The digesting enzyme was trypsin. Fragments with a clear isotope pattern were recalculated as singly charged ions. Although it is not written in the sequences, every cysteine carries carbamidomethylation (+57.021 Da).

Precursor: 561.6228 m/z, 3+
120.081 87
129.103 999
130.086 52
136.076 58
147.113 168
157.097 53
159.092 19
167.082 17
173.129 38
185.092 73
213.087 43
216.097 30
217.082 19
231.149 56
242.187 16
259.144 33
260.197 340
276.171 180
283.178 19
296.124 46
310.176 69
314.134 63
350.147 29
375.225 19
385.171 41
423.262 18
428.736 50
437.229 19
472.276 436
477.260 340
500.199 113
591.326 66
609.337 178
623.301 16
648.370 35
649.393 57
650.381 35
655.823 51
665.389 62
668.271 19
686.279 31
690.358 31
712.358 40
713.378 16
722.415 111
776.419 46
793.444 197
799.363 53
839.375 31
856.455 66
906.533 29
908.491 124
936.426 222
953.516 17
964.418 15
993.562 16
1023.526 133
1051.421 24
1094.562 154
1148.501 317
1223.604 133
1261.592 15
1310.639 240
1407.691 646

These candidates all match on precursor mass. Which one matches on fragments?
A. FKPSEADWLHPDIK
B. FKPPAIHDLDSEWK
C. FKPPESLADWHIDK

Answer: A
Count of matched b and y ions: 14 for A, 5 for B and 6 for C.

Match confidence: 99%
Peak assignments:
| m/z | ion |
|---|---|
| 147.113 | y_1 |
| 260.197 | y_2 |
| 375.225 | y_3 |
| 472.276 | y_4 |
| 609.337 | y_5 |
| 722.415 | y_6 |
| 908.491 | y_7 |
| 1023.526 | y_8 |
| 1094.562 | y_9 |
| 1223.604 | y_10 |
| 1310.639 | y_11 |
| 655.823 | y_11++ |
| 1407.691 | y_12 |
| 276.171 | b_2 |
| 129.103 | y_1-H2O |
| 130.086 | y_1-NH3 |
| 242.187 | y_2-H2O |
| 591.326 | y_5-H2O |
| 259.144 | b_2-NH3 |
| 157.097 | internal PS-CO |
| 167.082 | internal PS-H2O |
| 185.092 | internal PS |
| 213.087 | internal PD |
| 217.082 | internal SE |
| 296.124 | internal PSE-H2O |
| 314.134 | internal PSE |
| 350.147 | internal HPD |
| 385.171 | internal PSEA |
| 437.229 | internal WLH |
| 500.199 | internal PSEAD |
| 686.279 | internal PSEADW |
| 120.081 | F immonium |
| 159.092 | W immonium |